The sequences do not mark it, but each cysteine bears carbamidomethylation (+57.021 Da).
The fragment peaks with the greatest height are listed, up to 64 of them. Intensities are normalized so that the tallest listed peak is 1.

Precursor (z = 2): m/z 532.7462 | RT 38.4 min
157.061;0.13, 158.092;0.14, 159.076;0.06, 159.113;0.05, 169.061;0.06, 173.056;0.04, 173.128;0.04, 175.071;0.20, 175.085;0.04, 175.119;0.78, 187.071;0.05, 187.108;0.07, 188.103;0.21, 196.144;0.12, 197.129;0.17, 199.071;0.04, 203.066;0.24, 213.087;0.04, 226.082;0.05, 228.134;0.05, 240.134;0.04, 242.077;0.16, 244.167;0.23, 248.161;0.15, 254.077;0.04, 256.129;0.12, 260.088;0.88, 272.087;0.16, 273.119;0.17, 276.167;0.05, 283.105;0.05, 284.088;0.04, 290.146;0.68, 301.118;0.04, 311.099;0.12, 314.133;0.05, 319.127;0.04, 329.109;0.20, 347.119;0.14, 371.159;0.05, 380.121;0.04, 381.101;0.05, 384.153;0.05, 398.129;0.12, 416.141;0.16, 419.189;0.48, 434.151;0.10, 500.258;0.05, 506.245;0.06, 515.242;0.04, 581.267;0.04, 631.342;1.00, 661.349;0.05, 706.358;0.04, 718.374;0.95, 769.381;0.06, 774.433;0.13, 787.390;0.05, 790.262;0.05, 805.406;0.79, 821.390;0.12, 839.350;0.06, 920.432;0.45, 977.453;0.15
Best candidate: SGDSSVLEDR, probability 0.99
Modifications: none | Elemental formula: C41H69N13O20 | Calculated monoisotopic mass: 1063.4782 Da | Precursor neutral mass: 1063.478 Da | Specificity: one end was not made by the enzyme | Stretches of unproven order: V6-L7
Peak assignments: y1 at 175.119 | y2 at 290.146 | y3 at 419.189 | y5 at 631.342 | y6 at 718.374 | y7 at 805.406 | y8 at 920.432 | y9 at 977.453 | b3 at 260.088 | b4 at 347.119 | b5 at 434.151 | y1-NH3 at 158.092 | y2-NH3 at 273.119 | y4-NH3 at 515.242 | y7-H2O at 787.390 | b3-H2O at 242.077 | b4-H2O at 329.109 | b5-H2O at 416.141 | a4 at 319.127 | int. SS-H2O at 157.061 | int. SV-CO at 159.113 | int. GD at 173.056 | int. SS at 175.071 | int. SV at 187.108 | int. DS at 203.066

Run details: Enzyme used for proteolysis: trypsin. The instrument used was Q Exactive.